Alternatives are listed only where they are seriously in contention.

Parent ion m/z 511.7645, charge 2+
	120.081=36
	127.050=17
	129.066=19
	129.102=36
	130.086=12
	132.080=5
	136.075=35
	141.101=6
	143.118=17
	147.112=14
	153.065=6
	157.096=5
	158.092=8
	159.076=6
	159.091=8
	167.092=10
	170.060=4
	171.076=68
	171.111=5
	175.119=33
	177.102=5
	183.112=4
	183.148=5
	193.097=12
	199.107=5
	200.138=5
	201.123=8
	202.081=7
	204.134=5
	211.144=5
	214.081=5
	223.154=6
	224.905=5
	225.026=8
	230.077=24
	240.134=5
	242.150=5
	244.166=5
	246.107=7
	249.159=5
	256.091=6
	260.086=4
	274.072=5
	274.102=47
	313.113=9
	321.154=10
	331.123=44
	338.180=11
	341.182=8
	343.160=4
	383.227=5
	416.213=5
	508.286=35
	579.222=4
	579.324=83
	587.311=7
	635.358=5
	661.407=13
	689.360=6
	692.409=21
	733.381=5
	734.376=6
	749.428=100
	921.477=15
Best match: TD[Carbamidomethyl]GIAGLYR [leaning]; alternatively [Carbamidomethyl]-TDGIAGLYR [doubtful]
Too few site-determining ions to place the modification firmly.
From protein: ADP,ATP carrier protein 1, mitochondrial (AAC1, P31167); Taxon: Arabidopsis thaliana; Measured neutral mass: 1021.514 Da
Identified fragments (first sequence):
  129.066 internal AG
  136.075 imm(Y)
  143.118 internal GI-CO
  158.092 y1-NH3
  171.111 internal GI
  175.119 y1
  202.081 internal D[Carbamidomethyl]G-CO
  230.077 internal D[Carbamidomethyl]G
  242.150 internal GIA
  246.107 a2
  256.091 b2-H2O
  274.102 b2
  313.113 b3-H2O
  321.154 y2-NH3
  331.123 b3
  338.180 y2
  343.160 internal D[Carbamidomethyl]GI
  508.286 y4
  579.324 y5
  692.409 y6
  749.428 y7
  921.477 y8

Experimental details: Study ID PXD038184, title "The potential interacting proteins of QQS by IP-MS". Sample from Arabidopsis thaliana. Experimental condition: material: anthers; time: flower stage 12-15; extract: immunoprecipitate. Protease used: trypsin. Spectra were acquired by HCD fragmentation; the instrument was LTQ.